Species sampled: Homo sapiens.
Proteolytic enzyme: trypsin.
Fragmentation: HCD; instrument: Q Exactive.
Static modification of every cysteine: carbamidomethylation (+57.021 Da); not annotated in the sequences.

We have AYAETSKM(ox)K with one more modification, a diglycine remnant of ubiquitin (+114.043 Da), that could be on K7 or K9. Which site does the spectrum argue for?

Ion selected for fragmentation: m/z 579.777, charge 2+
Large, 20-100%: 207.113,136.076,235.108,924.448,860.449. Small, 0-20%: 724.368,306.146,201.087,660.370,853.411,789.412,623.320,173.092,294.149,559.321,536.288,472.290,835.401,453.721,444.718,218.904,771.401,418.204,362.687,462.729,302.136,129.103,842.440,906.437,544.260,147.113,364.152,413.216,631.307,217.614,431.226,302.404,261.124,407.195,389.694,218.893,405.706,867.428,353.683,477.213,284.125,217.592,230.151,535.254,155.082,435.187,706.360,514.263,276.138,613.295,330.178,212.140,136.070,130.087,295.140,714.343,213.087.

Supporting ion data: y1 at 147.113 and y2 at 294.149. Fit: K7, not K9. The modification is on K7: AYAETSK(gg)M(ox)K.

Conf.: 99%
Marked peaks:
m/z 129.103: y1-H2O
m/z 130.087: y1-NH3
m/z 136.076: Y immonium
m/z 147.113: y1
m/z 173.092: AE-CO internal
m/z 201.087: AE internal
m/z 207.113: a2
m/z 230.151: y2-CH4SO
m/z 235.108: b2
m/z 276.138: y2-H2O
m/z 284.125: AET-H2O internal
m/z 294.149: y2
m/z 302.136: AET internal
m/z 306.146: b3
m/z 330.178: SK(gg) internal
m/z 353.683: y5-H2O^2
m/z 362.687: y5^2
m/z 364.152: YAE internal
m/z 407.195: a4
m/z 413.216: TSK(gg)-H2O internal
m/z 418.204: y6-H2O^2
m/z 431.226: TSK(gg) internal
m/z 435.187: b4
m/z 453.721: y7-H2O^2
m/z 462.729: y7^2
m/z 472.290: y3-CH4SO
m/z 477.213: SK(gg)M(ox) internal
m/z 535.254: y8-H2O^2
m/z 536.288: y3
m/z 544.260: y8^2
m/z 559.321: y4-CH4SO
m/z 623.320: y4
m/z 660.370: y5-CH4SO
m/z 706.360: y5-H2O
m/z 724.368: y5
m/z 789.412: y6-CH4SO
m/z 835.401: y6-H2O
m/z 853.411: y6
m/z 860.449: y7-CH4SO
m/z 906.437: y7-H2O
m/z 924.448: y7